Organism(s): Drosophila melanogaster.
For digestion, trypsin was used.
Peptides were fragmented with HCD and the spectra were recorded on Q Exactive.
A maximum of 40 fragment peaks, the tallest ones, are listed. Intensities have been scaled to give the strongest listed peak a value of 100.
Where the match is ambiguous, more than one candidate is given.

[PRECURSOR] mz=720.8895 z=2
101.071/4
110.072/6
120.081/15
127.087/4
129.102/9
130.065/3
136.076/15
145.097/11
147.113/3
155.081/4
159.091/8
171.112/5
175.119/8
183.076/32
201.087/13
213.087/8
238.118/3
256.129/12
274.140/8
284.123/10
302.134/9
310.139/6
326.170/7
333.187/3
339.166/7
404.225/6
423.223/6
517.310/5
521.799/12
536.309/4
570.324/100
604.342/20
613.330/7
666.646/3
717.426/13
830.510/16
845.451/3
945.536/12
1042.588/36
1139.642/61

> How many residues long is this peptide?
14 residues long.

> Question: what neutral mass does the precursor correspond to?
Computed: 1439.764 Da. Method: (m/z − 1.00728) × 2.

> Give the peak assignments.
175.119 -> y1 +R, 333.187 -> y3 +AS, 404.225 -> y4 +A, 517.310 -> y5 +L, 604.342 -> y6 +S, 717.426 -> y7 +L, 830.510 -> y8 +L, 945.536 -> y9 +D, 1042.588 -> y10 +P, 521.799 -> y10++, 1139.642 -> y11 +P, 570.324 -> y11++, 201.087 -> b2 +(ac)-SA, 302.134 -> b3 +T, 183.076 -> b2-H2O, 284.123 -> b3-H2O, 274.140 -> a3, 213.087 -> PD internal, 310.139 -> PPD internal, 326.170 -> PDL internal, 423.223 -> PPDL internal, 536.309 -> PPDLL internal

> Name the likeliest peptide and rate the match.
(ac)-SATPPDLLSLAASR
Confidence: 99%

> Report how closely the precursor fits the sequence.
Using the theoretical m/z of 720.8883, one obtains an error of +1.7 ppm.

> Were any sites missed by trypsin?
None.